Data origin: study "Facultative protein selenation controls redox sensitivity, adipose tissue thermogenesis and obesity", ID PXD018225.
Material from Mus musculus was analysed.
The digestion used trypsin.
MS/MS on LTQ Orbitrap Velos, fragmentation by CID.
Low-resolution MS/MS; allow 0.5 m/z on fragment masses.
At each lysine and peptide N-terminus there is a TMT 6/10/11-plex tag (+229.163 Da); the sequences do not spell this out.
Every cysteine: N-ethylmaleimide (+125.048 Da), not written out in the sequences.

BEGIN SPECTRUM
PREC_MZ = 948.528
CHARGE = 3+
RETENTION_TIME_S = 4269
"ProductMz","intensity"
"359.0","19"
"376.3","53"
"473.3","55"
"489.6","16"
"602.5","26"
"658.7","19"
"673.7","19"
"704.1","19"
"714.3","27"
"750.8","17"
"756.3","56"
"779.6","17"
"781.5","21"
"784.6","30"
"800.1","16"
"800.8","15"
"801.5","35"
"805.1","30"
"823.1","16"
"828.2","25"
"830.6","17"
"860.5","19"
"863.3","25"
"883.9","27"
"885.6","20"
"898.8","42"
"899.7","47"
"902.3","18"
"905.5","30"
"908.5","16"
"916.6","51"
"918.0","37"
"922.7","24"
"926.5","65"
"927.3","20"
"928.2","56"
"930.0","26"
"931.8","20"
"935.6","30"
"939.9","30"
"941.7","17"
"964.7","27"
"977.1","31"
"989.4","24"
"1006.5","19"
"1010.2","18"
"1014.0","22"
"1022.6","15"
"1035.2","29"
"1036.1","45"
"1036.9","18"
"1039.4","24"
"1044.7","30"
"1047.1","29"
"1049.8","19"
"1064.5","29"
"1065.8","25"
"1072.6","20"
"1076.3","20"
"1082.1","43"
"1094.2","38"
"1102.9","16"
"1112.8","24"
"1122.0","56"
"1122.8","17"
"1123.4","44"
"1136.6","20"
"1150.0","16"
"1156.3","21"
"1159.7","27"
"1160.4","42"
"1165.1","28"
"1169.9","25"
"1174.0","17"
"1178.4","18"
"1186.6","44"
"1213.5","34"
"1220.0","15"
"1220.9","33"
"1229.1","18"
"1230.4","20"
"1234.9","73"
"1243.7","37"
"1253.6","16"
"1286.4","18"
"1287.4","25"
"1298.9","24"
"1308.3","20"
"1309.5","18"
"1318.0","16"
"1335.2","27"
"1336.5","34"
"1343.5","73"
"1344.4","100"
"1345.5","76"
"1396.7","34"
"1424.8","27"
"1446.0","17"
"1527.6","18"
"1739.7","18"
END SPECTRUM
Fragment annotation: 376.3 y1 +K, 489.6 y2 +I, 602.5 y3 +I, 1446.0 y9, 805.1 y10(2+) +Y, 1022.6 y14(2+), 1065.8 y15(2+) +S, 1094.2 y16(2+) +G, 1186.6 y18(2+) +GQ, 1243.7 y19(2+) +L, 714.3 b5, 801.5 b6 +S, 1136.6 b9 +FGM, 1527.6 b12 +VYE, 885.6 b15(2+) +GNA, 1064.5 b16(2+) +K, 1122.0 b17(2+) +D, 1234.9 b19(2+) +II, 1298.9 y8-H2O, 1112.8 b17-H2O(2+), 1178.4 b18(2+) or y18-NH3(2+)
Call: ELGQGSFGMVYEGNAKDIIK [high, 99%]
Modified residues: only the fixed ones | Molecular formula: C119[13C]12H210N27[15N]3O37S | Calculated monoisotopic mass: 2842.5508 Da | Matched intensity: 22% | Protein match: Insulin receptor (Insr, P15208) | Residues: 1018-1037 | Taxon: Mus musculus